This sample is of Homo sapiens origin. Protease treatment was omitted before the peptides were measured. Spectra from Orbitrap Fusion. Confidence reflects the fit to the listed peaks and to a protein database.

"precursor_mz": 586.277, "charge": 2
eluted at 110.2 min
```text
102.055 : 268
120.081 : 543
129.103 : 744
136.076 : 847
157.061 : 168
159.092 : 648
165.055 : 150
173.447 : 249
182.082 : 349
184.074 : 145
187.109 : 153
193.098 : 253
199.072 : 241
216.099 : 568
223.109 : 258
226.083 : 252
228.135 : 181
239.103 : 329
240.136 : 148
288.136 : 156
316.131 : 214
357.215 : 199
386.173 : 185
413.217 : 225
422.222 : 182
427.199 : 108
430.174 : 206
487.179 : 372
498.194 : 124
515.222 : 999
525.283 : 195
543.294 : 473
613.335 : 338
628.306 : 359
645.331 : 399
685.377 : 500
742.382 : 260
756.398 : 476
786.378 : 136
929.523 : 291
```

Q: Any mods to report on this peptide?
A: The answer is no.

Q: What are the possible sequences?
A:
  NEWEKVFGY	0.99

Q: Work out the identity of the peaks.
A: 102.055 -> immonium E | 120.081 -> immonium F | 136.076 -> immonium Y | 159.092 -> immonium W | 182.082 -> y1 | 216.099 -> a2 | 226.083 -> b2-H2O | 239.103 -> y2 | 357.215 -> int. EKV | 386.173 -> y3 | 430.174 -> b3 | 543.294 -> int. WEKV | 613.335 -> y5 | 742.382 -> y6 | 786.378 -> b6